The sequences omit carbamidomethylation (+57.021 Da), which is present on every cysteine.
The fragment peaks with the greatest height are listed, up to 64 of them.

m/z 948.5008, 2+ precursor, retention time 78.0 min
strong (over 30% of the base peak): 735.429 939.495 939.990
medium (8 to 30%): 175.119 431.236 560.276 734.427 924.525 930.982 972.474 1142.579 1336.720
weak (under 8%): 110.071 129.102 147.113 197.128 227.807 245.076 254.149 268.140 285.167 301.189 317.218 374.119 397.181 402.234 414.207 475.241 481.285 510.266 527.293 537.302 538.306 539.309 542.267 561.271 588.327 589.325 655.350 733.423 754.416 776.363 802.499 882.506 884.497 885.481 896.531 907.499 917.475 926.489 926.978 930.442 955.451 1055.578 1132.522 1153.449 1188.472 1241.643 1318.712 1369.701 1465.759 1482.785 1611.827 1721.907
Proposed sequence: QRELQVGIPVTDEAGQR (99%)
Modified residues: none | Precursor error: +0.5 ppm | Share of listed intensity explained: 69% | Taxon: Mus musculus | Observed mass: 1894.987 Da
Labelled peaks: y1 175.119 | y4 431.236 | y5 560.276 | y9 972.474 | y11 1142.579 | y12 1241.643 | y13 1369.701 | y14 1482.785 | y15 1611.827 | b2 285.167 | b3 414.207 | b4 527.293 | b5 655.350 | b6 754.416 | b8 924.525 | b12 1336.720 | b13 1465.759 | y5-H2O 542.267 | y9-NH3 955.451 | b2-NH3 268.140 | b3-NH3 397.181 | b4-NH3 510.266 | b8-NH3 907.499 | b12-H2O 1318.712 | a8 896.531 | p-H2O 2+ 939.495 | p-NH3 2+ 939.990 | int PV 197.128 | int DE 245.076

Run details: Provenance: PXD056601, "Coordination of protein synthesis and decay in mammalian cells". Sample from Mus musculus. Proteins were cut into peptides with trypsin. Fragmentation by HCD; spectra measured on Orbitrap Exploris 480.